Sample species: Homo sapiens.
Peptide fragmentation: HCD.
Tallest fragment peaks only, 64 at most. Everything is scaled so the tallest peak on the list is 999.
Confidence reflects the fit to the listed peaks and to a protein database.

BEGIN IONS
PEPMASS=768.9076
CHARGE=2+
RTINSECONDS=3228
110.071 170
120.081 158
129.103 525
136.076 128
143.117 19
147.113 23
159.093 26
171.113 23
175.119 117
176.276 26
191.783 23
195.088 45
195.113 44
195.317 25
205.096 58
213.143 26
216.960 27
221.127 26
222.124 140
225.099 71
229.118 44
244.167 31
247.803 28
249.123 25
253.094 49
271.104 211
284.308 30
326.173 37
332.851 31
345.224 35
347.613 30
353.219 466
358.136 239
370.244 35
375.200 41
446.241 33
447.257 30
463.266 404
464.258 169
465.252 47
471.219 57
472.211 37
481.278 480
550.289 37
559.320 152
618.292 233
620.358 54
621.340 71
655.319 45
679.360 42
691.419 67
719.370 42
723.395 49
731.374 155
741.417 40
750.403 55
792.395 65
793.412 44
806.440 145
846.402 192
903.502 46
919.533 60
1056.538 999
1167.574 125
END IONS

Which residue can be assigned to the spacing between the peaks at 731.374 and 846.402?
The spacing of 115.028 matches aspartate (D), whose residue mass is 115.027.

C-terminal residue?
D (aspartate).

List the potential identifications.
[-17.0265]-QLKQPIDIFLSHD
Chance of being right: 99%

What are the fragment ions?
m/z 110.071: Imm-H
m/z 120.081: Imm-F
m/z 225.099: internal-SH
m/z 229.118: internal-ID
m/z 253.094: y2-H2O
m/z 271.104: y2
m/z 326.173: internal-PID
m/z 353.219: b3
m/z 358.136: y3
m/z 370.244: internal-LKQ
m/z 463.266: b4-H2O
m/z 464.258: b4-NH3
m/z 471.219: y4
m/z 481.278: b4
m/z 618.292: y5
m/z 691.419: b6
m/z 731.374: y6
m/z 806.440: b7
m/z 846.402: y7
m/z 919.533: b8
m/z 1056.538: y9
m/z 1167.574: y10-NH3

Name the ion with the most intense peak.
Assignment for m/z 1056.538: y9, i.e. the last 9 residues (PIDIFLSHD), charge 1+.

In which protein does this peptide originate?
Lariat debranching enzyme (DBR1, Q9UK59), residues 163 to 175.